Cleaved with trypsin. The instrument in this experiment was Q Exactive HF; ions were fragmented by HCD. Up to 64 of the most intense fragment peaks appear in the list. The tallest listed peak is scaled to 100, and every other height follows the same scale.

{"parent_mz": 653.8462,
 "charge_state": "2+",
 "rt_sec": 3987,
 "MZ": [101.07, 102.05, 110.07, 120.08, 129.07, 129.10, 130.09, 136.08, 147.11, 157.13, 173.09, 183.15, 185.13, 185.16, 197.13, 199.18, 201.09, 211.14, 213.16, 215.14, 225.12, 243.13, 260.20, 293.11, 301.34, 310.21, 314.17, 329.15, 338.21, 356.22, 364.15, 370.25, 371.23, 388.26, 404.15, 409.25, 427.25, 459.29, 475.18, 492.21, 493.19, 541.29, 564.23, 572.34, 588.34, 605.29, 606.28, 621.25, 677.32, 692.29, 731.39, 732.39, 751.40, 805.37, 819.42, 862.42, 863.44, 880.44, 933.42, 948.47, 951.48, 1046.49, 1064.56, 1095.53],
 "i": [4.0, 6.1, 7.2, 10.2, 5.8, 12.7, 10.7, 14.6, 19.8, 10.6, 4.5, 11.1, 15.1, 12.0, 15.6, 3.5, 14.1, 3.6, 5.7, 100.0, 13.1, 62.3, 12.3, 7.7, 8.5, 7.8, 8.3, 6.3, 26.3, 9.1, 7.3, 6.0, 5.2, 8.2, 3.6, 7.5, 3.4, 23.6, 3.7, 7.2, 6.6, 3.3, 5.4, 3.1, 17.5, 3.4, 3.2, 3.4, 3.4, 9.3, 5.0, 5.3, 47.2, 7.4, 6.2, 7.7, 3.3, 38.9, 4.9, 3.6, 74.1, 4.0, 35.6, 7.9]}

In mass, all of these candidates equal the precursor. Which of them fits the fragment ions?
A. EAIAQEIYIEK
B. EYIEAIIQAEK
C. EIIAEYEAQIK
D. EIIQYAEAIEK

EIIAEYEAQIK (C). In terms of matched b and y ions, the counts are 3 for A, 4 for B, 12 for C and 5 for D.

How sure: 99%
Peak labels: {"imm Q": 101.07, "a1": 102.05, "y1-H2O": 129.10, "y1-NH3": 130.09, "imm Y": 136.08, "y1": 147.11, "int(IA-CO)": 157.13, "int(AE-CO)": 173.09, "int(IA)": 185.13, "int(AE)": 201.09, "a2": 215.14, "b2-H2O": 225.12, "b2": 243.13, "y2": 260.20, "int(EY)": 293.11, "int(IAE)": 314.17, "int(EAQ)": 329.15, "b3-H2O": 338.21, "b3": 356.22, "int(AEY)": 364.15, "y3-H2O": 370.25, "y3-NH3": 371.23, "y3": 388.26, "b4-H2O": 409.25, "b4": 427.25, "y4": 459.29, "int(YEAQ)": 492.21, "int(AEYE)": 493.19, "y5": 588.34, "y6": 751.40, "y7-H2O": 862.42, "y7": 880.44, "y8": 951.48, "y9": 1064.56}